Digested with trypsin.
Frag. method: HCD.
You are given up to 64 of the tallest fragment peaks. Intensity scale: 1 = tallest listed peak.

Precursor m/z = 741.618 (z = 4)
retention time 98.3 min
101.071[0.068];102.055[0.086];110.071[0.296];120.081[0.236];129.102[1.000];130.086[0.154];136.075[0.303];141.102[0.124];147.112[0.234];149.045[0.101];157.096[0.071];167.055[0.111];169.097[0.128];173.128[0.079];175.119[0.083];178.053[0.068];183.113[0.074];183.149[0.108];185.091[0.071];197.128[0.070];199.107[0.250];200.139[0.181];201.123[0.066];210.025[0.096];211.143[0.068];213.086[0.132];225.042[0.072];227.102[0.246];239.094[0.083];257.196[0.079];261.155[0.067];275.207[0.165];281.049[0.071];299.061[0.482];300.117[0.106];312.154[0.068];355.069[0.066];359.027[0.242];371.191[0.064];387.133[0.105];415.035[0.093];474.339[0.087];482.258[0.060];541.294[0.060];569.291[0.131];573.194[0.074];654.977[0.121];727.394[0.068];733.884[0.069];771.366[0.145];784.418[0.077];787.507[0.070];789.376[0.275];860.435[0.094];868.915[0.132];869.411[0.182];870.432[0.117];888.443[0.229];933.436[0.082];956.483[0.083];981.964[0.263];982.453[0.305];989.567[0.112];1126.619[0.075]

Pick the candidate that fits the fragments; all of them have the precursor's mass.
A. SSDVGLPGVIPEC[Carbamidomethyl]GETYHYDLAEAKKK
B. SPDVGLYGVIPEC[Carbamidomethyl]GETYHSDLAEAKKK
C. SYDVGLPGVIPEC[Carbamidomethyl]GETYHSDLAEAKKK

The answer is B. Series b and y, matched ions: 5 for A, 15 for B and 12 for C.

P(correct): 99%
Explained peaks: {"y1": 147.112, "y2": 275.207, "y4": 474.339, "y7": 787.507, "y9": 989.567, "y10": 1126.619, "y15++": 868.915, "y16++": 933.436, "y17++": 981.964, "y17+++": 654.977, "b2": 185.091, "b3": 300.117, "b6": 569.291, "b8": 789.376, "b9": 888.443, "y1-H2O": 129.102, "y1-NH3": 130.086, "y2-H2O": 257.196, "b8-H2O": 771.366, "b9-H2O": 870.432, "a2": 157.096, "a6": 541.294, "internal PDV": 312.154, "internal PEC[Carbamidomethyl]": 387.133, "internal PDVGL": 482.258, "internal PEC[Carbamidomethyl]GE": 573.194, "Imm-E": 102.055, "Imm-H": 110.071, "Imm-Y": 136.075, "y15++ M+1": 869.411}